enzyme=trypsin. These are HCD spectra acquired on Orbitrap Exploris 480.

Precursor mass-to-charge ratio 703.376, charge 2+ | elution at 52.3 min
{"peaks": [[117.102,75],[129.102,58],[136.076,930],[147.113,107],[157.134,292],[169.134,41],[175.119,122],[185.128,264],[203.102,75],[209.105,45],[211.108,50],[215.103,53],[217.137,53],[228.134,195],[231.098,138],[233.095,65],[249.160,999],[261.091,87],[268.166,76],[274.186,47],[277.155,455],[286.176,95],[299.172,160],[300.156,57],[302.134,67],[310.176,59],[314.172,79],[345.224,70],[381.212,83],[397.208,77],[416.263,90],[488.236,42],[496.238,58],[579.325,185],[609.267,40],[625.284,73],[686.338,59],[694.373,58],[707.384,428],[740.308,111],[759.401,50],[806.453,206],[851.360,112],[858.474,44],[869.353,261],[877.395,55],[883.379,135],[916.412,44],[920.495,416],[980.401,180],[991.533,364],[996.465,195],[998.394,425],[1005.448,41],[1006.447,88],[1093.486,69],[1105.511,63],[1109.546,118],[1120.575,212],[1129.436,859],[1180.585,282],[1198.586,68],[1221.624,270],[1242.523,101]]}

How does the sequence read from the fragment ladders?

Charge 2+ and m/z 703.376 put the neutral mass of the precursor at 1404.737 Da.

y series, read from the C-terminus, beginning at water plus a proton (19.018):
y1 175.119: +156.101 = R
y2 274.186: +99.067 = V
y3 345.224: +71.038 = A
y4 416.263: +71.039 = A
y5 579.325: +163.062 = Y
y6 707.384: +128.059 = Q
y7 806.453: +99.069 = V
y8 920.495: +114.042 = N
y9 991.533: +71.038 = A
y10 1120.575: +129.042 = E
y11 1221.624: +101.049 = T
What remains between the final y ion and the whole peptide (MH+)? 184.12 = a gap, perhaps A + L/I

b ladder from the N-terminus, baseline proton = 1.007:
b2 185.128: +184.121 = a gap, perhaps A + L/I
b3 286.176: +101.048 = T

Result: [184.121 Da]TEANVQYAAVR, incomplete where a mass is shown.

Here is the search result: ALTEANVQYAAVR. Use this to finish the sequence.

The gap of 184.121 is AL, calculated 184.121.
Its calculated mass is 1404.736 Da, and the precursor gives 1404.737.

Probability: 99%
Peak assignments: 136.076 -> imm Y; 157.134 -> a2; 175.119 -> y1; 185.128 -> b2; 268.166 -> b3-H2O; 274.186 -> y2; 286.176 -> b3; 302.134 -> internal TEA; 345.224 -> y3; 397.208 -> b4-H2O; 416.263 -> y4; 579.325 -> y5; 694.373 -> precursor-H2O++; 707.384 -> y6; 806.453 -> y7; 920.495 -> y8; 991.533 -> y9; 1120.575 -> y10; 1221.624 -> y11
Probably mixed in: YLMEEDEDAYK/2 at m/z 703.30, with 147.113 -> y1; 277.155 -> b2; 310.176 -> y2; 381.212 -> y3; 496.238 -> y4; 625.284 -> y5; 740.308 -> y6; 869.353 -> y7; 998.394 -> y8; 1129.436 -> y9; 1242.523 -> y10